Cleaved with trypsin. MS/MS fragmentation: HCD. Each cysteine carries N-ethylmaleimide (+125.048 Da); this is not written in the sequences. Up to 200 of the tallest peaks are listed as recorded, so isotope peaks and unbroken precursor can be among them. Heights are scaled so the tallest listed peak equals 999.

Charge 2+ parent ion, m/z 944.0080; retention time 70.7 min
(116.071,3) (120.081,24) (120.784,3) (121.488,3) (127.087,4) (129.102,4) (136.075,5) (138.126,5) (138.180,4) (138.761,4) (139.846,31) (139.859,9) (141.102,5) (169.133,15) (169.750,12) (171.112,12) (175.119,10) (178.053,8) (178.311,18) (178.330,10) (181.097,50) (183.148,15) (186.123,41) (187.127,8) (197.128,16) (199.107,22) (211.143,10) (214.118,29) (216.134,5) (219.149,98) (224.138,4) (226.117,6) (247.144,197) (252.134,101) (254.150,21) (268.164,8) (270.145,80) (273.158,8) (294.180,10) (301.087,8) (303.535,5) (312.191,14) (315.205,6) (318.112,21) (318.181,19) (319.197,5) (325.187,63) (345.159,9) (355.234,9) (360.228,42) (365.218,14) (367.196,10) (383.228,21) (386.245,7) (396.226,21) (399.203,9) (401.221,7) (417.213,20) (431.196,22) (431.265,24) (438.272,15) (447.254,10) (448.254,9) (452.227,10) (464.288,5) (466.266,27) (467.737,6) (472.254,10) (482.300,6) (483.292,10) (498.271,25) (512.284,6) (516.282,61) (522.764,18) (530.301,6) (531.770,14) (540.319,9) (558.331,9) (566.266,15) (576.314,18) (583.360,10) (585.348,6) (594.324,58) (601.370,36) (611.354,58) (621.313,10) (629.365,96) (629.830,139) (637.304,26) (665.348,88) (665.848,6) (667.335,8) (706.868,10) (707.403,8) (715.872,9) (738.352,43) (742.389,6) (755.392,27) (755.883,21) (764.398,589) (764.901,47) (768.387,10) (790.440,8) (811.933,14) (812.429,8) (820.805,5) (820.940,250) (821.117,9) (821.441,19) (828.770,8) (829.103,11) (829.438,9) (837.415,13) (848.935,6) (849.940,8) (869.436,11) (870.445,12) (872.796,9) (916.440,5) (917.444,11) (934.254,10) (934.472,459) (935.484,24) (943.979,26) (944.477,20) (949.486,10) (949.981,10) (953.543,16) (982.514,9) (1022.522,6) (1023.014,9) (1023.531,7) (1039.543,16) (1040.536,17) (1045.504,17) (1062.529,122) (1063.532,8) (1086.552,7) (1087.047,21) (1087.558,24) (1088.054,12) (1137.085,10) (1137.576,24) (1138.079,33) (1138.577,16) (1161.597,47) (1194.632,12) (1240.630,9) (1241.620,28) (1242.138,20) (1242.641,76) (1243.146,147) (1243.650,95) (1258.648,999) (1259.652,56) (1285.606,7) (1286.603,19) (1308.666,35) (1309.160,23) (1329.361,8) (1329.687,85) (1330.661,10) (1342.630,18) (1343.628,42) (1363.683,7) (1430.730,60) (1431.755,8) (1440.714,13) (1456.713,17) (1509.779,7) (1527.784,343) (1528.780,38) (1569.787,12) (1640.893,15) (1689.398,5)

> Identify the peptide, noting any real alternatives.
FVLPTAPVQPVTANGGYR
Estimated probability: 99%

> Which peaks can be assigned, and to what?
1258.648 [y(12)], 764.398 [y(15)++], 934.472 [y(9)], 1527.784 [y(15)], 820.940 [y(16)++], 247.144 [b(2)], 629.830 [y(12)++], 1062.529 [y(10)], 252.134 [internal-PTA-H2O], 219.149 [a(2)], 629.365 [b(6)], 665.348 [y(13)++], 1329.687 [y(13)], 270.145 [internal-PTA], 325.187 [internal-PVQ], 1430.730 [y(14)], 611.354 [b(6)-H2O], 594.324 [internal-PTAPVQ], 1259.652 [y(12) M+1], 181.097 [internal-PT-H2O], 1161.597 [y(11)], 764.901 [y(15)++ M+1], 738.352 [y(7)], 360.228 [b(3)], 1528.780 [y(15) M+1], 601.370 [a(6)], 1241.620 [y(12)-NH3], 466.266 [internal-PTAPV], 755.392 [y(15)-H2O++], 637.304 [y(6)], 120.081 [imm F], 199.107 [internal-PT], 383.228 [internal-LPTA], 396.226 [internal-APVQ], 755.883 [y(15)-NH3++], 821.441 [y(16)++ M+1], 522.764 [y(10)-H2O++], 1045.504 [y(10)-NH3], 953.543 [b(9)], 197.128 [internal-PV], 566.266 [y(5)], 183.148 [internal-LP-CO], 169.133 [internal-PV-CO], 531.770 [y(10)++], 811.933 [y(16)-H2O++], 312.191 [internal-LPT], 837.415 [y(8)], 171.112 [internal-PT-CO], 917.444 [y(9)-NH3], 367.196 [internal-PTAP], 452.227 [y(4)], 175.119 [y(1)], 211.143 [internal-LP], 621.313 [y(12)-NH3++], 706.868 [y(14)-H2O++], 294.180 [internal-LPT-H2O], 540.319 [b(5)-H2O], 558.331 [b(5)], 715.872 [y(14)++], 1240.630 [y(12)-H2O], 1063.532 [y(10) M+1], 812.429 [y(16)-H2O++ M+1], 268.164 [internal-APV], 1509.779 [y(15)-H2O], 467.737 [y(9)++], 226.117 [internal-QP], 665.848 [y(13)++ M+1], 136.075 [imm Y]

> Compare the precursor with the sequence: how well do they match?
That is an error of -1.9 ppm, since the calculated m/z is 944.0098.

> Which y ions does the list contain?
y1, y4, y5, y6, y7, y8, y9, y10, y11, y12, y13, y14, y15 and y16.

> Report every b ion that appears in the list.
b2, b3, b5, b6 and b9.